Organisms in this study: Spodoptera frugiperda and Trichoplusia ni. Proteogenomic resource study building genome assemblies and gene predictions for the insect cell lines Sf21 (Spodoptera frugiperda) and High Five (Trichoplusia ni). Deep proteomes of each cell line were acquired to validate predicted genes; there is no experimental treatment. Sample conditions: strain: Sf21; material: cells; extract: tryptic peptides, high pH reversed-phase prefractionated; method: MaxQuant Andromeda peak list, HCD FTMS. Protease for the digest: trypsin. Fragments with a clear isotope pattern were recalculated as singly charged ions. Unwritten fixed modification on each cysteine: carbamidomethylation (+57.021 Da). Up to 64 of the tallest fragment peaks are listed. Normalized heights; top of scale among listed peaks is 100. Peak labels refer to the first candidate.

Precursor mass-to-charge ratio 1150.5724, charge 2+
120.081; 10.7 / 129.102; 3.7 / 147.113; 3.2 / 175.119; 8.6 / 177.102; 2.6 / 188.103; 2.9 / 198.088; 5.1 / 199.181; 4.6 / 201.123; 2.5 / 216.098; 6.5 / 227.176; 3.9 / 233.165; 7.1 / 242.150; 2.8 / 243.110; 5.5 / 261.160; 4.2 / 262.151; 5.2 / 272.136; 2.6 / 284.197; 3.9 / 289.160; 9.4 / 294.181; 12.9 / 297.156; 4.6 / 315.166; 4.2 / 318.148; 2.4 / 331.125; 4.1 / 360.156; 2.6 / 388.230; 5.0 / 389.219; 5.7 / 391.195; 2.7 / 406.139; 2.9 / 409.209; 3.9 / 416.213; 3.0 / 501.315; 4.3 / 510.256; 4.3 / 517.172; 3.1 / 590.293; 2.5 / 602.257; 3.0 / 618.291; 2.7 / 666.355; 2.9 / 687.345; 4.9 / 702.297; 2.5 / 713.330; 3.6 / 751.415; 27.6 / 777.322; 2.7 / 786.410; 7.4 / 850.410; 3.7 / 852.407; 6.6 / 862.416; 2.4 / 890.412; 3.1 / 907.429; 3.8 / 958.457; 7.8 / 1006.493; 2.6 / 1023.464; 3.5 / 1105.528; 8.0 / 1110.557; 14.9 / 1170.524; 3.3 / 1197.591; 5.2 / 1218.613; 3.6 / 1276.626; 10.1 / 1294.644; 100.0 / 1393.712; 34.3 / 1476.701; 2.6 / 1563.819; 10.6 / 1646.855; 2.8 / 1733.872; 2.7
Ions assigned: imm. F = 120.081 | y1 = 175.119 | a2 = 233.165 | LQ internal = 242.150 | QN internal = 243.110 | b2 = 261.160 | y2-NH3 = 272.136 | y2 = 289.160 | M[Oxidation]GI internal = 318.148 | PFD internal = 360.156 | y3 = 388.230 | b3 = 389.219 | NSM[Oxidation]G internal = 406.139 | y4 = 501.315 | b5 = 590.293 | y6 = 751.415 | b7-NH3 = 777.322 | b8-NH3 = 890.412 | b8 = 907.429 | y9 = 1110.557 | y10 = 1197.591 | y11-H2O = 1276.626 | y11 = 1294.644 | y12 = 1393.712 | y14 = 1563.819 | y15-CH4SO = 1646.855
ID: FLQNSM[Oxidation]GIVPSPFDSYLVNR (prob. 99%)
PTMs: oxidation on M6 | Molecular formula: C104H158N26O31S | Bonds covered: 13 of 19 | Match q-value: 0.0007 | Taxon: Spodoptera frugiperda | Order not shown by the fragments: F1-L2, N4-S5, G7-I8, P12-D14, S15-Y16